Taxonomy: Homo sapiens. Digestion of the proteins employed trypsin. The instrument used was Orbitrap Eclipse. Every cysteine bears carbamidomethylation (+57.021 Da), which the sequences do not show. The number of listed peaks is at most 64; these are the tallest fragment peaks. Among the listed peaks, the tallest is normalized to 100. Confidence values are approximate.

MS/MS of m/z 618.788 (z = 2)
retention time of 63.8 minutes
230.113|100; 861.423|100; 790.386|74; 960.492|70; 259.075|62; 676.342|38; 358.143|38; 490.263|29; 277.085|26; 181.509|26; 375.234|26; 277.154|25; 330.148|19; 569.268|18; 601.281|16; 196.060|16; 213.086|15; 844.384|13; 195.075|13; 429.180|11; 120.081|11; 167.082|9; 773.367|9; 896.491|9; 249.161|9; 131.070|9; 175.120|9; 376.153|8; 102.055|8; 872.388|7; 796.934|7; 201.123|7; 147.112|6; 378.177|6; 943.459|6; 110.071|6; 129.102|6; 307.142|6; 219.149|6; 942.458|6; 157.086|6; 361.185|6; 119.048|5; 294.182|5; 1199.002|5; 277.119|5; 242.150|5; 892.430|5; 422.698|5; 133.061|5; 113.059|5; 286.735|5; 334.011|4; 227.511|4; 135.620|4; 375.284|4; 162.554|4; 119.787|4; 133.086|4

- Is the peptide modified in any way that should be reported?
  Yes, the peptide has oxidation on M2.

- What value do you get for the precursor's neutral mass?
  Take the m/z, subtract 1.00728, multiply what remains by 2, and you get 1235.561 Da.

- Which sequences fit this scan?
  EM[+15.9949]VANWDSLR (99%)

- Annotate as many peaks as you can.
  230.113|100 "n/a"; 861.423|100 "y7"; 790.386|74 "y6"; 960.492|70 "y8"; 259.075|62 "b2-H2O"; 676.342|38 "y5"; 358.143|38 "b3-H2O"; 490.263|29 "y4"; 277.085|26 "b2"; 181.509|26 "n/a"; 375.234|26 "y3"; 277.154|25 "n/a"; 330.148|19 "n/a"; 569.268|18 "n/a"; 601.281|16 "n/a"; 196.060|16 "n/a"; 213.086|15 "b2-CH4SO"; 844.384|13 "n/a"; 195.075|13 "n/a"; 429.180|11 "b4-H2O"; 120.081|11 "n/a"; 167.082|9 "n/a"; 773.367|9 "n/a"; 896.491|9 "n/a"; 249.161|9 "n/a"; 131.070|9 "n/a"; 175.120|9 "y1"; 376.153|8 "b3"; 102.055|8 "a1"; 872.388|7 "n/a"; 796.934|7 "n/a"; 201.123|7 "int. SL"; 147.112|6 "n/a"; 378.177|6 "n/a"; 943.459|6 "y8-NH3"; 110.071|6 "n/a"; 129.102|6 "n/a"; 307.142|6 "n/a"; 219.149|6 "n/a"; 942.458|6 "n/a"; 157.086|6 "n/a"; 361.185|6 "n/a"; 119.048|5 "n/a"; 294.182|5 "n/a"; 1199.002|5 "n/a"; 277.119|5 "n/a"; 242.150|5 "n/a"; 892.430|5 "n/a"; 422.698|5 "y7-NH3^2"; 133.061|5 "n/a"; 113.059|5 "n/a"; 286.735|5 "n/a"; 334.011|4 "n/a"; 227.511|4 "n/a"; 135.620|4 "n/a"; 375.284|4 "n/a"; 162.554|4 "n/a"; 119.787|4 "n/a"; 133.086|4 "n/a"